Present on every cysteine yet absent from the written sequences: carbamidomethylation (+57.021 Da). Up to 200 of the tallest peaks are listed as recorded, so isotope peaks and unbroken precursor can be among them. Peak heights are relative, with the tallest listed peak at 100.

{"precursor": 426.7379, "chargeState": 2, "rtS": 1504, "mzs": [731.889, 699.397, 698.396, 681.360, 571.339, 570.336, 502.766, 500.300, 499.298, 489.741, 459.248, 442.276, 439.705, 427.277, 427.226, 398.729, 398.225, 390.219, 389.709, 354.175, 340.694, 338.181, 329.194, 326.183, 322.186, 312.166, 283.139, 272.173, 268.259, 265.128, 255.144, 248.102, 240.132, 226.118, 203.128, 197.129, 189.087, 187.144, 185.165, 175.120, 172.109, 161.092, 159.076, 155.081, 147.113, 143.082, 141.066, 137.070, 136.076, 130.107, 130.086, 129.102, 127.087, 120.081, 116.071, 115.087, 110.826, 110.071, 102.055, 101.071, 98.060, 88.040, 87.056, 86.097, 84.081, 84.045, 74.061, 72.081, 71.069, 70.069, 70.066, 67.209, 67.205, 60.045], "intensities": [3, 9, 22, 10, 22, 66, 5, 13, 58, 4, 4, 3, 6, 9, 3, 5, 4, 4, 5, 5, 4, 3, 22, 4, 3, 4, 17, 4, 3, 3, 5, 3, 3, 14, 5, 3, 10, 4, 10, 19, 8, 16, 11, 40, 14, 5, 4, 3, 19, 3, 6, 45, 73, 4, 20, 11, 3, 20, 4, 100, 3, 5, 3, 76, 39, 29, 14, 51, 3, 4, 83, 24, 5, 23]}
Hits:
#1 GPQAGLGPR (99%)
Calculated monoisotopic mass: 851.4613 Da
Error: -0.1 ppm
Backbone bonds with an ion: 8 of 8
Neutral mass: 851.461 Da
Residues whose order the peaks leave open: none
Matched peaks: 70.066 imm(P), 71.069 imm(P) M+1, 84.045 imm(Q-NH3), 86.097 imm(L/I), 101.071 imm(Q), 127.087 a2, 137.070 b2-H2O, 155.081 b2, 175.120 y1, 226.118 int PQ, 255.144 a3, 265.128 b3-H2O, 272.173 y2, 283.139 b3, 312.166 y3-NH3, 326.183 a4, 329.194 y3, 354.175 b4, 389.709 y8-NH3 2+, 398.225 y8 2+, 442.276 y4, 499.298 y5, 500.300 y5 M+1, 570.336 y6, 571.339 y6 M+1, 681.360 y7-NH3, 698.396 y7, 699.397 y7 M+1

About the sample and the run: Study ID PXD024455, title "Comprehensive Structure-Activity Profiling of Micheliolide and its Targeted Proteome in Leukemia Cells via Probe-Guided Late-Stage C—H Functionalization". Organism: Homo sapiens. Sample conditions: strain: M9-ENL1; material: cell lysate; extract: neutravidin pull-down with biotinylated micheliolide probe. Digested with trypsin. Acquisition details: instrument Q Exactive Plus, fragmentation HCD.